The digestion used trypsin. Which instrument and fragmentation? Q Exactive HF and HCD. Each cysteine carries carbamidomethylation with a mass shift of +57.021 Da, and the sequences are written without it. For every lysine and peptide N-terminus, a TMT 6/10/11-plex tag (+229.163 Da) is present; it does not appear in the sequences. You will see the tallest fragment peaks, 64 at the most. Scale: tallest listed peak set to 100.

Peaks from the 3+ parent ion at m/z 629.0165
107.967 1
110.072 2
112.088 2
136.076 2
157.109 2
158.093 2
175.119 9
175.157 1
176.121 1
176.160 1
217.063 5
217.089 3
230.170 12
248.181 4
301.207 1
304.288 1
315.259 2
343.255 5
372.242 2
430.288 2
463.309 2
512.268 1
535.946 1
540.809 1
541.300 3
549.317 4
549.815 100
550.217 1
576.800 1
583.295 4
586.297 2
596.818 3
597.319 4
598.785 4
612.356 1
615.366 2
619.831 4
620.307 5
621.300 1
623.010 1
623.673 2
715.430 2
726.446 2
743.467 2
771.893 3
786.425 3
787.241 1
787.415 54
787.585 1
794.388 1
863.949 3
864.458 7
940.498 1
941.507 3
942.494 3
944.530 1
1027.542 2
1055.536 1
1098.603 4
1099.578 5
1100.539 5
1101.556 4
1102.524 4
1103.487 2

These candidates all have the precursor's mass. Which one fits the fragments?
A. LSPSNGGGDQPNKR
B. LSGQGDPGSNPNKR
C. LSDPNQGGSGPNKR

Best fit: B

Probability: 98%
What each peak is: 112.09 R-NH3 immonium, 157.11 y1-H2O, 158.09 y1-NH3, 175.12 y1, 176.12 y1 13C, 230.17 intact tag, 315.26 a1, 343.26 b1, 372.24 y4++, 430.29 b2, 540.81 y8-H2O++, 541.30 y8-NH3++, 549.82 y8++, 615.37 b4, 623.01 parent-H2O+++, 726.45 y4-NH3, 743.47 y4, 771.89 y13++, 787.42 b6, 941.51 b8, 944.53 y6, 1098.60 y8